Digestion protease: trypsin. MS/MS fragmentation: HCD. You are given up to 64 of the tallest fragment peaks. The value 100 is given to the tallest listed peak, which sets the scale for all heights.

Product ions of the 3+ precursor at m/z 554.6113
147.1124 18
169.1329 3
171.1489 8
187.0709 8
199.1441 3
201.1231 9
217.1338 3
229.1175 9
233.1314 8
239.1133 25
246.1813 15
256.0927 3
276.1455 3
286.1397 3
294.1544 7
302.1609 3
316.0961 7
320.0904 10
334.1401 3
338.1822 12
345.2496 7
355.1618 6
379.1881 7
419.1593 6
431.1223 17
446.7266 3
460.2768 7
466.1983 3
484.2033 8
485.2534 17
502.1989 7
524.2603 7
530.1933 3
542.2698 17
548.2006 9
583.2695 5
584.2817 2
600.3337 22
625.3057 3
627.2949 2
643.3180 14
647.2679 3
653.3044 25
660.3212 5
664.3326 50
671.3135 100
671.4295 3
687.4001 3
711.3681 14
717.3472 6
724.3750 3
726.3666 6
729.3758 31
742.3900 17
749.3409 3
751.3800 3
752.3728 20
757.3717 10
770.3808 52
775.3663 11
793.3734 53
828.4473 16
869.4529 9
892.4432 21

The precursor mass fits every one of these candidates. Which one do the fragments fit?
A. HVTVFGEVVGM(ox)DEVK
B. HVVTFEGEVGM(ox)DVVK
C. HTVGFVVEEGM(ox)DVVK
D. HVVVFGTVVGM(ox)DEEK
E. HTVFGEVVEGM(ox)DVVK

Answer: E
Matching the b and y ions to the spectrum gives 8 for A, 8 for B, 10 for C, 2 for D and 15 for E.

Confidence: very strong, 99%
Explained peaks: [(147.1124, "y1"), (171.1489, "int(VV-CO)"), (187.0709, "int(GE)"), (199.1441, "int(VV)"), (201.1231, "int(TV)"), (229.1175, "int(EV)"), (239.1133, "b2"), (246.1813, "y2"), (286.1397, "int(GEV)"), (320.0904, "int(GM(ox)D)"), (334.1401, "int(FGE)"), (338.1822, "b3"), (345.2496, "y3"), (419.1593, "int(GM(ox)DV)"), (446.7266, "y8²⁺"), (460.2768, "y4"), (485.2534, "b4"), (524.2603, "b5-H2O"), (542.2698, "b5"), (600.3337, "y6-CH4SO"), (643.3180, "a6"), (653.3044, "b6-H2O"), (664.3326, "y6"), (671.3135, "b6"), (729.3758, "y7-CH4SO"), (742.3900, "a7"), (752.3728, "b7-H2O"), (770.3808, "b7"), (775.3663, "y7-H2O"), (793.3734, "y7"), (828.4473, "y8-CH4SO"), (869.4529, "b8"), (892.4432, "y8")]